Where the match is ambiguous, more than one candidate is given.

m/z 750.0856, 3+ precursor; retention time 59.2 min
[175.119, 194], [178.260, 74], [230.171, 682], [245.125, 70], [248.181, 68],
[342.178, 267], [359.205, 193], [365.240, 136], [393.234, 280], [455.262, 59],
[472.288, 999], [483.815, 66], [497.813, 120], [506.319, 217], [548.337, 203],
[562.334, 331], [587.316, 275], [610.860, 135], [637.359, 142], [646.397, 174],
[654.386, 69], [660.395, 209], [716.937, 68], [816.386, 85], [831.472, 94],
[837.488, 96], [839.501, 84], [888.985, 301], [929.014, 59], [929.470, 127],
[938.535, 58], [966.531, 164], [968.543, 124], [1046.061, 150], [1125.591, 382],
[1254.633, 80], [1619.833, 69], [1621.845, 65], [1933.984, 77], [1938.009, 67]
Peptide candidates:
  (tmt)-YLMK(tmt)EPVLNDDLPSR	confident
Modified residues: a TMT 6/10/11-plex tag on the N-terminus and a TMT 6/10/11-plex tag on K4; Molecular formula: C95[13C]8H168N22[15N]2O29S; Calculated monoisotopic mass: 2247.2339 Da; Precursor error: +0.5 ppm
Fragment ions:
[175.119, 194] y1, [178.260, 74] unassigned, [230.171, 682] cleaved tag, [245.125, 70] y2-17, [248.181, 68] unassigned,
[342.178, 267] y3-17, [359.205, 193] y3, [365.240, 136] a1, [393.234, 280] b1, [455.262, 59] y4-17,
[472.288, 999] y4, [483.815, 66] unassigned, [497.813, 120] b4^2+, [506.319, 217] b2, [548.337, 203] unassigned,
[562.334, 331] b5^2+, [587.316, 275] y5, [610.860, 135] b6^2+, [637.359, 142] b3, [646.397, 174] unassigned,
[654.386, 69] unassigned, [660.395, 209] b7^2+, [716.937, 68] b8^2+, [816.386, 85] y7, [831.472, 94] b10^2+,
[837.488, 96] unassigned, [839.501, 84] unassigned, [888.985, 301] b11^2+, [929.014, 59] unassigned, [929.470, 127] y8,
[938.535, 58] unassigned, [966.531, 164] unassigned, [968.543, 124] unassigned, [1046.061, 150] unassigned, [1125.591, 382] y10,
[1254.633, 80] y11, [1619.833, 69] unassigned, [1621.845, 65] unassigned, [1933.984, 77] unassigned, [1938.009, 67] unassigned

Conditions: Species of origin: Cricetulus griseus. The sample: tmt channels: CHO-K1-IgG cells, CHL-YN-IgG cells, lung tissue (triplicates); fraction: 12. Enzyme: trypsin. Setup: Orbitrap Fusion Lumos, HCD.